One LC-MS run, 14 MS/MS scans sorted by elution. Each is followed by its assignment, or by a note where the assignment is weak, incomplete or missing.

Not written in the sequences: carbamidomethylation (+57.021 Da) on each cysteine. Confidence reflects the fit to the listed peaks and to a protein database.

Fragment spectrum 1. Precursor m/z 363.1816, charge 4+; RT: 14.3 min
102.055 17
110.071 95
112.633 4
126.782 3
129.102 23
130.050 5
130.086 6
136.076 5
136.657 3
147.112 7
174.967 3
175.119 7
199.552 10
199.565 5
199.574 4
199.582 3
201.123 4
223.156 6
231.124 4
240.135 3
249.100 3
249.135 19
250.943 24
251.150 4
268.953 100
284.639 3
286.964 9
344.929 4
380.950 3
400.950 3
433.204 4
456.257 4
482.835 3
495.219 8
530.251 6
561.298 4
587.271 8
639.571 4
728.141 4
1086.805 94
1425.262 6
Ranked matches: unknown

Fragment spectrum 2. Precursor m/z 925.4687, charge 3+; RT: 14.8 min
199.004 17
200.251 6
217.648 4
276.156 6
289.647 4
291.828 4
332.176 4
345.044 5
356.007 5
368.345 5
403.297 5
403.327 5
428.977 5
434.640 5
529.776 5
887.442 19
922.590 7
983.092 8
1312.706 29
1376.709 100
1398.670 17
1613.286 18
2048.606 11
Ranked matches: unassigned

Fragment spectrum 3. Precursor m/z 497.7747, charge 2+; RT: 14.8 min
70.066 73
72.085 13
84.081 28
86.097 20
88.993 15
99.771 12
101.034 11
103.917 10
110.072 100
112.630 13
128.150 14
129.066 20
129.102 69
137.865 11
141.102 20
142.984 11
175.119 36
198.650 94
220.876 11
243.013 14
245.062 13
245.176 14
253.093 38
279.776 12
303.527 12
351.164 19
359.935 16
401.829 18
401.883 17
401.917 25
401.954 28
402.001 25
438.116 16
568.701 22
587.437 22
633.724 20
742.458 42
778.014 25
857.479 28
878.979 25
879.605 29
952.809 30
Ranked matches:
1. HDALAPSKR (possible, 45%)
Assignments:
- y(1)+, 175.119
- y(7)+, 742.458
- y(8)+, 857.479
- b(2)+, 253.093
- immonium P, 70.066
- immonium K-NH3, 84.081
- immonium L/I, 86.097
- immonium H, 110.072

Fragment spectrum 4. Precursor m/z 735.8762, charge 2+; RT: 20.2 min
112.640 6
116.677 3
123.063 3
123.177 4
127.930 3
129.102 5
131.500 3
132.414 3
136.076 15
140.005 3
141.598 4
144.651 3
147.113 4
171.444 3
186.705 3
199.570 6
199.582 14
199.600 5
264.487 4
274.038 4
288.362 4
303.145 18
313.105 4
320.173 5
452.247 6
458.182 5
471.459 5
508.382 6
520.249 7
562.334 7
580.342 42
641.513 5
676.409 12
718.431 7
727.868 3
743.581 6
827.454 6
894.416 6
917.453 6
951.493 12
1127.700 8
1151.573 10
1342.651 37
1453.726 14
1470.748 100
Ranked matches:
1. YRAEYSVGNQRK (likely, 65%)
Assignments:
- y(1)+, 147.113
- y(8)+, 951.493
- y(10)+, 1151.573
- b(2)+, 320.173
- b(4)+, 520.249
- y(1)-H2O+, 129.102
- b(2)-NH3+, 303.145
- precursor+, 1470.748
- immonium Y, 136.076

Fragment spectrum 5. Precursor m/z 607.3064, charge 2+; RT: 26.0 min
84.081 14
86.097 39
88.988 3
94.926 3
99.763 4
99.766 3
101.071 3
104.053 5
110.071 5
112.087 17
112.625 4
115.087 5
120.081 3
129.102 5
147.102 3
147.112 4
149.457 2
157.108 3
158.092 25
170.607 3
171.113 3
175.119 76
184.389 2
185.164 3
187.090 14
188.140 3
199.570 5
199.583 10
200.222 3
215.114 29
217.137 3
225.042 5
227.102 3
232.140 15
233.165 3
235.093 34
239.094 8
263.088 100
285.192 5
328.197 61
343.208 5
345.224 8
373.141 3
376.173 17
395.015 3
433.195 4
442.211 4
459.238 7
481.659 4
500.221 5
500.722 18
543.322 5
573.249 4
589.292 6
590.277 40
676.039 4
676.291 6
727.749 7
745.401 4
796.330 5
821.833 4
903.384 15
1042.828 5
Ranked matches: no confident match

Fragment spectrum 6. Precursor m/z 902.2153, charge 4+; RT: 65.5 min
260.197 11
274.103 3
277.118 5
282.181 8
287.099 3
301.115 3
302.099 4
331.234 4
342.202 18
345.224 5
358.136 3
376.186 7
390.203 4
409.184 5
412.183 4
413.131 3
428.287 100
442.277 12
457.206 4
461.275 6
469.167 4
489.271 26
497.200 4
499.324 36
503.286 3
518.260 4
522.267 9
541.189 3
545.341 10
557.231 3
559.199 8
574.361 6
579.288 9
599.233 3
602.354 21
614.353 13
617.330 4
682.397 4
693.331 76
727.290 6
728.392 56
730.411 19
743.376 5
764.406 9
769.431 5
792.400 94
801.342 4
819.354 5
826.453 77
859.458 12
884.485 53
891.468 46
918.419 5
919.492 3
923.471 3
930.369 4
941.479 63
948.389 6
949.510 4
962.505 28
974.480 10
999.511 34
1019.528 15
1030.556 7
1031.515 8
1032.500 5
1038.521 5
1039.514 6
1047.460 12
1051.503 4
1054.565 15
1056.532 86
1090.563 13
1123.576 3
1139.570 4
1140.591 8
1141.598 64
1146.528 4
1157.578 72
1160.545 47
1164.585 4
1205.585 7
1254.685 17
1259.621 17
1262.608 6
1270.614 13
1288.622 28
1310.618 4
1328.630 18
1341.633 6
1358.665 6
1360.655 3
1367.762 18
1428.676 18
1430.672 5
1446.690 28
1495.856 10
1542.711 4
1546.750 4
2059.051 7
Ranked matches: not identified
Some peaks fit a peptide that may have been co-isolated: IVEFLQEDGEVSAMTGDGVNDAPALK, 3+, precursor 902.43. Ions: y(2)+ 260.197, y(3)+ 331.234, b(3)+ 342.202, y(4)+ 428.287, b(4)+ 489.271, y(5)+ 499.324, b(5)+ 602.354, y(6)+ 614.353, y(7)+ 728.392, b(6)+ 730.411, b(7)+ 859.458, y(9)+ 884.485, b(8)+ 974.480, y(10)+ 999.511, y(11)+ 1056.532, y(12)+ 1157.578, b(10)+ 1160.545, b(11)+ 1259.621, y(13)+ 1288.622, y(15)+ 1446.690

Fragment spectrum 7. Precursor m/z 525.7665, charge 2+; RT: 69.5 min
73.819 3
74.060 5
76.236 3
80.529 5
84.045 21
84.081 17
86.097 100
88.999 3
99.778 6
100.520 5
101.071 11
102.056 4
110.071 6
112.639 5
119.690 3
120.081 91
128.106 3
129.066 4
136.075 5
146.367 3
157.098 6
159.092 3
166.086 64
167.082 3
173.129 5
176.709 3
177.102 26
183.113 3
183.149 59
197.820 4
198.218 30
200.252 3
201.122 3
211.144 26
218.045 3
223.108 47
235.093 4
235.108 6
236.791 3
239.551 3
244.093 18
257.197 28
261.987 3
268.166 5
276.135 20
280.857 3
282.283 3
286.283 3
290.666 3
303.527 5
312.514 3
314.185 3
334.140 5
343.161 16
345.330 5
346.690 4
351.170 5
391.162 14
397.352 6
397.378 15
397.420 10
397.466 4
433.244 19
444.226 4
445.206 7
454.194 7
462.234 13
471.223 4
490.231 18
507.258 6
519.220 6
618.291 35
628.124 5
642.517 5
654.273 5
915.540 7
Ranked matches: not identified

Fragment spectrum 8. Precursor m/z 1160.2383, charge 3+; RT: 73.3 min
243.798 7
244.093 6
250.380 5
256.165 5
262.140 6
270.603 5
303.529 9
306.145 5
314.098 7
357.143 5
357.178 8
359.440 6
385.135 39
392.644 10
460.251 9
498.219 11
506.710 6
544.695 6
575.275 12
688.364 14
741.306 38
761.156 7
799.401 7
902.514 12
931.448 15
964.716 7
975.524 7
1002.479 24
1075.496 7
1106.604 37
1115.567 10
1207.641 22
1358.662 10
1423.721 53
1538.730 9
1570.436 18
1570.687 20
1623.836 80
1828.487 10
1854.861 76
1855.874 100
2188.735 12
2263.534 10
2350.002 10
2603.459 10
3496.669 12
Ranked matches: unknown

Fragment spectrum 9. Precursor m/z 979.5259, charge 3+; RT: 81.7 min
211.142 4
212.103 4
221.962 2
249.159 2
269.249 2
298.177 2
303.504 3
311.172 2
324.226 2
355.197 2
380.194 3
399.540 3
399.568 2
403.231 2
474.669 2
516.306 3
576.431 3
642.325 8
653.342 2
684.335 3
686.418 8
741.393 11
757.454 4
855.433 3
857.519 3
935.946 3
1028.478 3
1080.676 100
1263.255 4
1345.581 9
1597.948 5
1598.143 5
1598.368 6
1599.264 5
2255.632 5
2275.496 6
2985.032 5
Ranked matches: unidentified
Some peaks fit a peptide that may have been co-isolated: HLDYLVNCSNEPNVSIPLLAGLLVER, 3+, precursor 979.18. Ions: y(3)+ 403.231, b(5)+ 642.325, y(6)+ 686.418, b(6)+ 741.393, y(7)+ 757.454, b(7)+ 855.433, y(10)+ 1080.676, b(11)+ 1345.581

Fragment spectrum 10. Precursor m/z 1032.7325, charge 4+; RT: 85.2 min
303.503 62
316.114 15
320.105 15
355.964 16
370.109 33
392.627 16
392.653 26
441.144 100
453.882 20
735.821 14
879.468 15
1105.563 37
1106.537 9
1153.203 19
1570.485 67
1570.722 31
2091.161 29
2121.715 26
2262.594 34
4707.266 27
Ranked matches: unidentified

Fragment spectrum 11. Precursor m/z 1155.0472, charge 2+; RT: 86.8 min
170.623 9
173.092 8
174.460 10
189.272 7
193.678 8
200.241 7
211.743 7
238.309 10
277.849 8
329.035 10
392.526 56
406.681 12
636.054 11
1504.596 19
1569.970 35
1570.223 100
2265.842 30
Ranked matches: none found

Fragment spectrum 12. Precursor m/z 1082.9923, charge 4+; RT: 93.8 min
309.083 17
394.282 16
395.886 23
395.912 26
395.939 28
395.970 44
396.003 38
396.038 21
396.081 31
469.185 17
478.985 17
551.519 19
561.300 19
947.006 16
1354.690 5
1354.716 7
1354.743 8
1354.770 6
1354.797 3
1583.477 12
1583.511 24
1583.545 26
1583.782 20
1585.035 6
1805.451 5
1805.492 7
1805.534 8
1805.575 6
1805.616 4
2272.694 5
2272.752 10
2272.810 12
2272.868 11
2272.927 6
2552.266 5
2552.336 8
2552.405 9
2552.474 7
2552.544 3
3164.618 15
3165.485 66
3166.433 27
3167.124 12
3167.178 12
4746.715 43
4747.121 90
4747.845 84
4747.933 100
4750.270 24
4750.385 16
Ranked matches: no reliable match

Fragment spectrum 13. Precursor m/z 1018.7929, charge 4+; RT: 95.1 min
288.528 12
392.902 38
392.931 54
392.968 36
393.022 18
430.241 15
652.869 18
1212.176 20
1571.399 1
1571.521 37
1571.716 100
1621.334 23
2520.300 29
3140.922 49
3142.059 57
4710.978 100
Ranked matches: not identified

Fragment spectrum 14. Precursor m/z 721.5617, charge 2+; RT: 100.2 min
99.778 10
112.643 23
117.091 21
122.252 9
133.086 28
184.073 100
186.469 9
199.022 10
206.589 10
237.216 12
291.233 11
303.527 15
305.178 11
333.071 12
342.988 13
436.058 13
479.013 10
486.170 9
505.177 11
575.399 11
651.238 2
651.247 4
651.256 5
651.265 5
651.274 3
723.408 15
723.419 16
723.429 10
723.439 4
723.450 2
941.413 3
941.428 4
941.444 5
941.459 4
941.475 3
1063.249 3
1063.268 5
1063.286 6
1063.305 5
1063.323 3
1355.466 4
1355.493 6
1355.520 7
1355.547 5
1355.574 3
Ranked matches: no reliable match

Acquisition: The sample was prepared from Schistosoma mansoni. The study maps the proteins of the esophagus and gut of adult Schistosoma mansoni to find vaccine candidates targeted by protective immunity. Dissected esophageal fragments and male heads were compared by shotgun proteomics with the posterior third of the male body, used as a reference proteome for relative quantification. Sample details: material: esophageal fragment; time: adult, 45 days after mouse infection. Proteins were subjected to digestion with trypsin.